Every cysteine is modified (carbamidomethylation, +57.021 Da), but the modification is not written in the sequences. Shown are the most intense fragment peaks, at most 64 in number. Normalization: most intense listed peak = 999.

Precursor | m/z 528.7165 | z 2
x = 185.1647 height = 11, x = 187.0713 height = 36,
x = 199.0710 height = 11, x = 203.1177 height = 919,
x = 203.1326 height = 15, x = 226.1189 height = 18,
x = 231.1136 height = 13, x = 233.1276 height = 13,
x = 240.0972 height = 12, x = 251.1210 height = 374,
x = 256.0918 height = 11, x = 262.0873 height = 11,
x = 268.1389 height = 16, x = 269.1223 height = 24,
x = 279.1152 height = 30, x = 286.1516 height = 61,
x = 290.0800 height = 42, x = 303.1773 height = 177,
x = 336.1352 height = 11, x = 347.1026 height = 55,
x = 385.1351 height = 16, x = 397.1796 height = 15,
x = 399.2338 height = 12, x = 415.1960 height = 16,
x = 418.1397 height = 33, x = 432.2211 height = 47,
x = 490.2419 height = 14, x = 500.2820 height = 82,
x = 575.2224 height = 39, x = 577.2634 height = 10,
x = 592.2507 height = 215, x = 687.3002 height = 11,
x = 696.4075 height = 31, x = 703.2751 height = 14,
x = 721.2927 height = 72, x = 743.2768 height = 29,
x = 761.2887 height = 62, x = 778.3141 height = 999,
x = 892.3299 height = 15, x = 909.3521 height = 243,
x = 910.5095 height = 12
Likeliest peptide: FMGECEQR
Est. probability: 99%
Lower-ranked matches: none
Monoisotopic mass: 1055.4165 Da; Precursor error: +1.9 ppm; Share of listed intensity explained: 66%; Protein: Paraflagellar rod component (LMXM_09_1320, E9AMY4); Organism: Leishmania mexicana; Observed mass: 1055.418 Da; Order taken from the database: Q7-R8
What each peak is: y2 +QR = 303.1773, y3 +E = 432.2211, y4 +C = 592.2507, y5 +E = 721.2927, y6 +G = 778.3141, y7 +M = 909.3521, b2 +FM = 279.1152, b3 +G = 336.1352, y2-17 = 286.1516, y3-17 = 415.1960, y4-17 = 575.2224, y5-18 = 703.2751, y6-17 = 761.2887, y7-17 = 892.3299, a2 = 251.1210, internal GE = 187.0713, internal EC-28 = 262.0873, internal EC = 290.0800, internal GEC = 347.1026, internal CEQ = 418.1397

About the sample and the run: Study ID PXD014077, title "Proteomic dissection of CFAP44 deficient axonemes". Material from Leishmania mexicana MHOM/GT/2001/U1103 was analysed. Experimental condition: strain: MHOM/GT/2001/U1103 Cas9 T7; material: flagellar skeletons (axonemes) of promastigotes; genotype: parental (Cas9 T7); extract: detergent- and salt-insoluble flagellar skeleton fraction. Proteolysis was carried out with trypsin. Recorded with HCD fragmentation (instrument: Q Exactive).